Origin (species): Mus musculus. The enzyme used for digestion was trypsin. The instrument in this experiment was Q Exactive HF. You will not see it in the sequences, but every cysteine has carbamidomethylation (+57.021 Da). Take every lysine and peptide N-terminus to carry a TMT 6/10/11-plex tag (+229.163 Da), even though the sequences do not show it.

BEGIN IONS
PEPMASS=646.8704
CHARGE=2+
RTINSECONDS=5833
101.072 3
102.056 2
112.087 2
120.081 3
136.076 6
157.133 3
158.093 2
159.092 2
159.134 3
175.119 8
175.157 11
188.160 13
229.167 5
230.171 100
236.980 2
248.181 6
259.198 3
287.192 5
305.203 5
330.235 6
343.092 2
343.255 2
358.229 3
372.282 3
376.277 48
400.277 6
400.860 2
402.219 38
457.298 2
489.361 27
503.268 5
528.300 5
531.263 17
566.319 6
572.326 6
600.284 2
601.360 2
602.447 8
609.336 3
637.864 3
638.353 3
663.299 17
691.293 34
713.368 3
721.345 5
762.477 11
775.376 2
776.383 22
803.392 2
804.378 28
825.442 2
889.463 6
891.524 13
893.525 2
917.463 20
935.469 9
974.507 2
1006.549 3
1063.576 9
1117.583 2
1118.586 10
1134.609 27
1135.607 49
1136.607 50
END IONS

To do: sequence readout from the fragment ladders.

The precursor is at m/z 646.8704, its charge is 2+, and its neutral mass is 1291.726 Da.

y series (read from the C-terminus; start 19.018, water plus a proton):
y1 376.277: +357.259 = K(+229.16)
y2 489.361: +113.084 = L/I
y3 602.447: +113.086 = L/I
y4 762.477: +160.030 = C(+57.02)
y5 891.524: +129.047 = E
y6 1006.549: +115.025 = D
End of the y ladder to MH+: 286.18 = G with the terminal +229.16

b series (read from the N-terminus; start 1.007, a proton):
b1 287.192: +286.185 = G with the terminal +229.16
b2 402.219: +115.027 = D
b3 531.263: +129.044 = E
b4 691.293: +160.030 = C(+57.02)
b5 804.378: +113.085 = L/I
b6 917.463: +113.085 = L/I
Going from the last b ion to the whole peptide (MH+ minus water): 357.26 = K(+229.16)

It matches GDECILK, which is 1291.721 Da by calculation. The steps do not tell L from I, so the letters chosen there are not shown by the ladders.

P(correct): 99%
Annotation: tag ion 230.171, y_1 376.277, b_2 402.219, b_4 691.293, b_5 804.378, y_2 489.361, a_5 776.383, b_6 917.463, b_3 531.263, a_4 663.299, y_5 891.524, y_4 762.477, y_3 602.447, a_6 889.463, b_1 287.192, a_3 503.268, y_6 1006.549, parent-NH3^2 638.353, parent-H2O^2 637.864, a_1 259.198, immonium E 102.056